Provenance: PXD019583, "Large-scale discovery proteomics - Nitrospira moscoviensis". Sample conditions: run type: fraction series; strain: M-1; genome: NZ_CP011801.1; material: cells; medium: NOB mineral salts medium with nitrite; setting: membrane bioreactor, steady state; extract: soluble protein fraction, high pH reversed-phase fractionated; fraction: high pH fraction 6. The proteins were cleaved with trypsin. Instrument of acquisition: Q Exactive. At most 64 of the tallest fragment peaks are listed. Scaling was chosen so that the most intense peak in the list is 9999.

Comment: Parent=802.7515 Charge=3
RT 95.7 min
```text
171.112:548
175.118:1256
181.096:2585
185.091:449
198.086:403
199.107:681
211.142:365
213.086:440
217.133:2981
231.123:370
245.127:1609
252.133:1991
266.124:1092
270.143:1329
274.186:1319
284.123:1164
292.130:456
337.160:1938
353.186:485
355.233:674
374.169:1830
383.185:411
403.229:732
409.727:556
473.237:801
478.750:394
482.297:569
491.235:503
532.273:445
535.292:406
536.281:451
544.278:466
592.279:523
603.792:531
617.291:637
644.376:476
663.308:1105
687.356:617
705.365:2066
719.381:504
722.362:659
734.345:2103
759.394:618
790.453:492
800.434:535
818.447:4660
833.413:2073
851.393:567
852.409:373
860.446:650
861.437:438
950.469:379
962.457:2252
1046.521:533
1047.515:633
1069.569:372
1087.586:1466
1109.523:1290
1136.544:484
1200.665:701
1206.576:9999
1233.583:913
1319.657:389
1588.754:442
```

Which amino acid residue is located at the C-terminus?
Arginine (R).

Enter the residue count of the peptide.
A total of 23 residues.

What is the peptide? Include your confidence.
GAHAPGTLLPTAIPFEVAMEEVR
Conf.: 99%

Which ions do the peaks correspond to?
m/z 175.12: y1+
m/z 274.19: y2+
m/z 403.23: y3+
m/z 532.27: y4+
m/z 663.31: y5+
m/z 734.35: y6+
m/z 833.41: y7+
m/z 962.46: y8+
m/z 1109.52: y9+
m/z 1206.58: y10+
m/z 603.79: y10++
m/z 1319.66: y11+
m/z 266.12: b3+
m/z 337.16: b4+
m/z 491.24: b6+
m/z 592.28: b7+
m/z 705.37: b8+
m/z 353.19: b8++
m/z 818.45: b9+
m/z 409.73: b9++
m/z 1087.59: b12+
m/z 1200.67: b13+
m/z 687.36: b8-H2O+
m/z 800.43: b9-H2O+
m/z 1069.57: b12-H2O+
m/z 535.29: b12-H2O++
m/z 790.45: a9+
m/z 171.11: internal VA
m/z 181.10: internal PT-H2O
m/z 199.11: internal PT
m/z 211.14: internal LP
m/z 217.13: internal PF-CO
m/z 245.13: internal PF
m/z 252.13: internal PTA-H2O
m/z 270.14: internal PTA
m/z 374.17: internal PFE
m/z 473.24: internal PFEV
m/z 482.30: internal PGTLL
m/z 544.28: internal PFEVA

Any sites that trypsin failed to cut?
There are none.

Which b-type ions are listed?
b3, b4, b6, b7, b8, b9, b12 and b13.